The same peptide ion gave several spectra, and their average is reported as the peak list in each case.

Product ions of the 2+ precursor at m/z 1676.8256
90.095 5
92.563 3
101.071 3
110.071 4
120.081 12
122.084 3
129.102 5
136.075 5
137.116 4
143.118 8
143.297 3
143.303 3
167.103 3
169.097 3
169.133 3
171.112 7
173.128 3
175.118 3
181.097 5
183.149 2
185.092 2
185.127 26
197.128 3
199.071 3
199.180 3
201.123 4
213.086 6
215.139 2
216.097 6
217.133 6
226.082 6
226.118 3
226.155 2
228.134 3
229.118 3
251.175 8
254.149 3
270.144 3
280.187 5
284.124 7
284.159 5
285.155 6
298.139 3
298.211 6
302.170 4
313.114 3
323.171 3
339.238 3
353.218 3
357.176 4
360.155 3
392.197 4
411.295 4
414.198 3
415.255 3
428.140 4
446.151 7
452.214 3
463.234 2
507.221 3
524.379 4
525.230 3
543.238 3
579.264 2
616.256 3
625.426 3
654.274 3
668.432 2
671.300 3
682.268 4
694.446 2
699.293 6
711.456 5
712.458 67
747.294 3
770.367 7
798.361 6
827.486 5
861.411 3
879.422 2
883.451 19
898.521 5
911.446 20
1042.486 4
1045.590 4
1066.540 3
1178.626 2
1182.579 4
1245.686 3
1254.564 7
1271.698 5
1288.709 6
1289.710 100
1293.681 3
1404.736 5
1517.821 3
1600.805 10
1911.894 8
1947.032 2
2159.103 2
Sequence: GINESDMVLM[Carbamidomethyl]PDASTAVIDPFFADSTLIIR[Carbamidomethyl]
Est. probability: 0.50
Also possible: LDQMMESVSQLLQLARAGQSFSSGNYQHVK [0.15]
Peak identities (best match): {"120.081": "imm. F", "143.118": "a2+", "171.112": "b2+", "285.155": "b3+", "414.198": "b4+", "616.256": "b6+", "747.294": "b7+"}

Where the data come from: The sample derives from Escherichia coli. Which fragmentation method? HCD.